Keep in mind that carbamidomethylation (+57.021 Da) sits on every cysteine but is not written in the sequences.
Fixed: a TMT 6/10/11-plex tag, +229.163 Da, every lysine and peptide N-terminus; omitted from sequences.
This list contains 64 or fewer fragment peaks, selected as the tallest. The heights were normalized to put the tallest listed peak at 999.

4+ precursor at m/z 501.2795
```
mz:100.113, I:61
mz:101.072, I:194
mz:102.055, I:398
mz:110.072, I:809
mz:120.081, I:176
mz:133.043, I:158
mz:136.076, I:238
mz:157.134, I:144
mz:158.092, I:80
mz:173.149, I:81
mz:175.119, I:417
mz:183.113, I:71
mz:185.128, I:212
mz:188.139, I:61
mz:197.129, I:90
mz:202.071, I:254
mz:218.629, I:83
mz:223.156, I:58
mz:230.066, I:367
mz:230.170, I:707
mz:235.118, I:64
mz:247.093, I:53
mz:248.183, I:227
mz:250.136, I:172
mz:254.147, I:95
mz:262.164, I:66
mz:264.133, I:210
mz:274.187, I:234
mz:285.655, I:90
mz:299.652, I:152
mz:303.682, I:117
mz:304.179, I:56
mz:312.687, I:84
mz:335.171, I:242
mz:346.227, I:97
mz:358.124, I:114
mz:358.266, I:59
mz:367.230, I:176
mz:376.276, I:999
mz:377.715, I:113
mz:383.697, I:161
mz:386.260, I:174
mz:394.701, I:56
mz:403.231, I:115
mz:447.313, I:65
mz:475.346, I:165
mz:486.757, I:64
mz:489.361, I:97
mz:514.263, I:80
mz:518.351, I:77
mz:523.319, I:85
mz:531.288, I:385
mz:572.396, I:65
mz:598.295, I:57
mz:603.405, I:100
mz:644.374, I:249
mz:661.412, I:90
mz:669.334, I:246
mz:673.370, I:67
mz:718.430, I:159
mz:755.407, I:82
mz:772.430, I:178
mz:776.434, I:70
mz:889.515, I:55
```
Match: HCAAPPHLLN(deam)GEVK
Estimated probability: 98%
Could also be: nothing close
Modified residues: deamidation on N10; Explained intensity: 44%; Bond coverage: 10 of 13; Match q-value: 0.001; Order not fixed by the main ion series: P6-L8, G11-E12
Fragment assignments: y1 at 376.276 | y2 at 475.346 | y4 at 661.412 | y5 at 776.434 | y6 at 889.515 | b1 at 367.230 | b2 2+ at 264.133 | b3 at 598.295 | b3 2+ at 299.652 | b4 at 669.334 | b4 2+ at 335.171 | b5 2+ at 383.697 | y1-H2O at 358.266 | PPHLLN(deam) internal at 673.370 | imm. E at 102.055 | imm. H at 110.072 | imm. C(cam) at 133.043 | cleaved tag at 230.170

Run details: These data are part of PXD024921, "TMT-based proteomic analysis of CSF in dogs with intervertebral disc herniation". Taxonomy: Canis lupus familiaris. Proteolytic enzyme: trypsin. Data acquired on Q Exactive Plus.